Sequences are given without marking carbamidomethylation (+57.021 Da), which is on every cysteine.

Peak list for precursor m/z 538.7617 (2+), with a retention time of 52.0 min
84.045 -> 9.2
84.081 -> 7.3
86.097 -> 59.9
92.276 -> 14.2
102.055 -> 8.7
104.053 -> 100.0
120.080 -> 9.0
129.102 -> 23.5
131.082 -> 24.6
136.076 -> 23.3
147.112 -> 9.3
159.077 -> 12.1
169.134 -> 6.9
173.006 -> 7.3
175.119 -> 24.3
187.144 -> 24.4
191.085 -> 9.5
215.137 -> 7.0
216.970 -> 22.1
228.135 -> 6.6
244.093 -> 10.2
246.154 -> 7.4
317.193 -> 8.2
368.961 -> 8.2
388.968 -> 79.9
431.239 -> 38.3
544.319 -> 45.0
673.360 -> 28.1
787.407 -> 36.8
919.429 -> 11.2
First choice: ASMNEINAAR (99%)
Elemental formula: C42H73N15O16S
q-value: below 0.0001
Protein: Band 7 domain-containing protein (THAPSDRAFT_40630, B8C1Y2)
Protein positions: 167-176
Neutral mass: 1075.509 Da
What each peak is: Imm-E-H2O 84.045, Imm-L/I 86.097, Imm-E 102.055, Imm-M 104.053, a2 131.082, b2 159.077, y1 175.119, int. IN 228.135, int. NE 244.093, y2 246.154, y3 317.193, y4 431.239, y5 544.319, y6 673.360, y7 787.407

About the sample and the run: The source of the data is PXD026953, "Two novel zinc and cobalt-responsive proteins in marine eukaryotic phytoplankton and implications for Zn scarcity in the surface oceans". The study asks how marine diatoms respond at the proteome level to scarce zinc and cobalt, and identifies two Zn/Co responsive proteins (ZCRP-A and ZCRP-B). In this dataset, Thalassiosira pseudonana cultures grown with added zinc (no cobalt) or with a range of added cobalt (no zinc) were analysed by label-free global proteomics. Sample conditions: organism: Thalassiosira pseudonana; strain: CCMP1335; material: whole cells; treatment: zinc added (no cobalt); time: log phase; medium: EDTA-buffered trace metal seawater medium. Peptides were produced with trypsin as the protease. Spectra were acquired on Q Exactive.